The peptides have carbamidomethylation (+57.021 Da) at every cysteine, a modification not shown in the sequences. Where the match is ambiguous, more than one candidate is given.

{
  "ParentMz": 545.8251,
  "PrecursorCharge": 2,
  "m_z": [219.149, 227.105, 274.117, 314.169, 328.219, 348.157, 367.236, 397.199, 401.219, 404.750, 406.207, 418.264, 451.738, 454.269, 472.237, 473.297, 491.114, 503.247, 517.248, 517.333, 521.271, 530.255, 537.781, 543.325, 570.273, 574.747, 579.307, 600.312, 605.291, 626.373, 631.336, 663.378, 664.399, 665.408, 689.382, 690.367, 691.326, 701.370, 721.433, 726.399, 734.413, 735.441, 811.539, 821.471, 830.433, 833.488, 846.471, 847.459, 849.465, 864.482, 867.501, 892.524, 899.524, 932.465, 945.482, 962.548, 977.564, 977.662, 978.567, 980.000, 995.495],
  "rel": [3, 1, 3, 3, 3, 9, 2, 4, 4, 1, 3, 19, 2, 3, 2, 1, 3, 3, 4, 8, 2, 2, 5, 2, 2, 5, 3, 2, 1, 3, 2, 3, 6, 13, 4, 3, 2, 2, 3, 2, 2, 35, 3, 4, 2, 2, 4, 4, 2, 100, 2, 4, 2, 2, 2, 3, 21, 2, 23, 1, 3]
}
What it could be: {"ILEAFVTGLK": "secure, 99%"}
Modifications: none
Theoretical neutral mass: 1089.6434 Da
Error: -7.1 ppm
Backbone bonds with an ion: 6 of 9
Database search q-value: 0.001
Protein: Dynein regulatory complex protein 1 (Drc1, Q3USS3)
Protein positions: 641-650
Protein's organism: Mus musculus
Residues the ladder does not order: T7-K10
Peak assignments: 864.482 y8, 735.441 y7, 978.567 y9 iso1, 977.564 y9, 418.264 y4, 348.157 int. EAF, 517.333 y5, 664.399 y6, 847.459 y8-NH3, 846.471 y8-H2O, 314.169 int. LEA, 328.219 a3

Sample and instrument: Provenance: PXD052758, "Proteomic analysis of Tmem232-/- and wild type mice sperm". Origin (species): Mus musculus. Conditions of this sample: material: sperm from caudal epididymis; time: 8 weeks old; multiplexed genotypes: Tmem232 knockout and wild type. Proteolytic enzyme: trypsin. For these measurements the instrument was timsTOF Pro. The software merged each recognised isotope cluster into one peak at charge 1.